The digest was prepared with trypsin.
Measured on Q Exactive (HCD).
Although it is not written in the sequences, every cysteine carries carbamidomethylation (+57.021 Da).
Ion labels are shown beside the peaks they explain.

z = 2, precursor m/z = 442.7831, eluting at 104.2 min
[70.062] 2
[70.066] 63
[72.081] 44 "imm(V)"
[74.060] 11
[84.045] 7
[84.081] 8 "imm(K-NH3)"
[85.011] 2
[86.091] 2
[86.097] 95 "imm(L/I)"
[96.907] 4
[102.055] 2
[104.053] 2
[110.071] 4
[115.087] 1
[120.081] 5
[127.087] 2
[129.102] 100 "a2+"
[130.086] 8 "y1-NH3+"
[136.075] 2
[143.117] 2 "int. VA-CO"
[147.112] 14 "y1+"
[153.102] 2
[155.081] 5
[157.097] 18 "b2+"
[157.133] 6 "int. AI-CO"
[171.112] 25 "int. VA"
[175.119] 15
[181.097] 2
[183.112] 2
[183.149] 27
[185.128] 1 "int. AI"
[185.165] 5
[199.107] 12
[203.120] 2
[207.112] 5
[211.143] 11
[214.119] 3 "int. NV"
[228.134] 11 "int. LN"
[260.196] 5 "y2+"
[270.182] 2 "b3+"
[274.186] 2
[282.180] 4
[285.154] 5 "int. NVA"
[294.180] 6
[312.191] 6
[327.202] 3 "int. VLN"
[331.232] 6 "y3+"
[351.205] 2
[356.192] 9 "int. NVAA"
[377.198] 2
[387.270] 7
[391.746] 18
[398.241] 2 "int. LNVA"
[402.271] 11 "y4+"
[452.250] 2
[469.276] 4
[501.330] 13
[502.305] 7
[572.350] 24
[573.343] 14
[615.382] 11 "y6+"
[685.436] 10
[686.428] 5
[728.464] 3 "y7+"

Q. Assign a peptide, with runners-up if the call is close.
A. GVLNVAAIK, probability 99%
Likely co-fragmented peptide: TPLANLVR/2 at m/z 442.27, with 175.119: y1+; 199.107: b2+; 274.186: y2+; 312.191: b3+; 387.270: y3+; 572.350: y5+; 685.436: y6+